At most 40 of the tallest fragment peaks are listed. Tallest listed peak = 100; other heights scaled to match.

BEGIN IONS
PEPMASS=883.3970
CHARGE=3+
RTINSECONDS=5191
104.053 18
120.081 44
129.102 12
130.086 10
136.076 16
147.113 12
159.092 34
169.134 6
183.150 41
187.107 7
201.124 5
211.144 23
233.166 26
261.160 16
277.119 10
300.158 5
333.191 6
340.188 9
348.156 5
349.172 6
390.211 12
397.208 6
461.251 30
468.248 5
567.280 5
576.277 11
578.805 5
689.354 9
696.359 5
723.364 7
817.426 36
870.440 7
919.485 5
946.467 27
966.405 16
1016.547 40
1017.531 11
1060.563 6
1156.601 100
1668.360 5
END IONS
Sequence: DGWAGMFDEFDM[Oxidation]LTPPVGVAFSDK
ID confidence: about even, 60%
Competing matches: DGWAGM[Oxidation]FDEFDMLTPPVGVAFSDK (less likely, 25%)
The site of the modification is ambiguous.
Peak assignments (first sequence): 104.053 (M immonium), 120.081 (F immonium), 129.102 (y1-H2O), 130.086 (y1-NH3), 147.113 (y1), 159.092 (W immonium), 349.172 (y3), 567.280 (y5), 689.354 (y13++), 723.364 (y7), 919.485 (y9), 1016.547 (y10)
Looks chimeric with: LFEAQMMDLSVNIPLEGALDAGWK (3+, m/z 883.44): 261.160 (b2), 333.191 (y2), 390.211 (y3), 461.251 (y4), 576.277 (y5), 817.426 (y8), 946.467 (y9), 966.405 (b8), 1156.601 (y11)

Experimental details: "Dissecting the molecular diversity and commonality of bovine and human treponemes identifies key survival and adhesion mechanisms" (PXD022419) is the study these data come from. Conditions of this sample: material: cell pellet. The protease used was trypsin. Source instrument: Q Exactive.